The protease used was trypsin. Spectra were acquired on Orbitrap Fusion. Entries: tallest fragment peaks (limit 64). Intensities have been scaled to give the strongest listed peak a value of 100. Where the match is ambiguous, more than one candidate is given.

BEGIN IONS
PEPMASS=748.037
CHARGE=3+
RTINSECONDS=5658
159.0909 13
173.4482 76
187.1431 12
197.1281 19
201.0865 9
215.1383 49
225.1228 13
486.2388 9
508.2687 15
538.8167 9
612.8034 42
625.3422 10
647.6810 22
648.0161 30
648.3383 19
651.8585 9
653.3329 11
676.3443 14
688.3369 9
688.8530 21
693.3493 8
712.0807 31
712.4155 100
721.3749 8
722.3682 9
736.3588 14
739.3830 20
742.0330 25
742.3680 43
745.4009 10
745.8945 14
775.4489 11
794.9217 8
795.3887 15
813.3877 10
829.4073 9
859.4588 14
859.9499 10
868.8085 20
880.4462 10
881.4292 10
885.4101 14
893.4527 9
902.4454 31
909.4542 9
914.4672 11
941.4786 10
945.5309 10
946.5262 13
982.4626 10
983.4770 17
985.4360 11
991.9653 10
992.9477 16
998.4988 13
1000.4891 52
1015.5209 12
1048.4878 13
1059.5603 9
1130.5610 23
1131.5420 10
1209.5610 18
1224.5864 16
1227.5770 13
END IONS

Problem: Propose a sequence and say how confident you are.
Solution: ELGDQNRWIDIYNHNLNK (prob. 99%)

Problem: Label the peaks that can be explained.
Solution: 625.3422 -> y5, 739.3830 -> y6, 902.4454 -> y7, 1015.5209 -> y8, 508.2687 -> y8^2+, 1130.5610 -> y9, 914.4672 -> y14^2+, 1000.4891 -> y16^2+, 813.3877 -> b7, 1227.5770 -> b10, 1048.4878 -> b17^2+, 722.3682 -> y6-17, 885.4101 -> y7-17, 998.4988 -> y8-17, 991.9653 -> y16-17^2+, 225.1228 -> b2-18, 1209.5610 -> b10-18, 982.4626 -> b16-18^2+, 215.1383 -> a2, 742.0330 -> precursor-18^3+, 742.3680 -> precursor-17^3+, 159.0909 -> W immonium

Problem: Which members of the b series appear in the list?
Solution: b7, b10 and b17.

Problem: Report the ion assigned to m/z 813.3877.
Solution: At m/z 813.3877: b7, corresponding to the first 7 residues (ELGDQNR), charge 1+.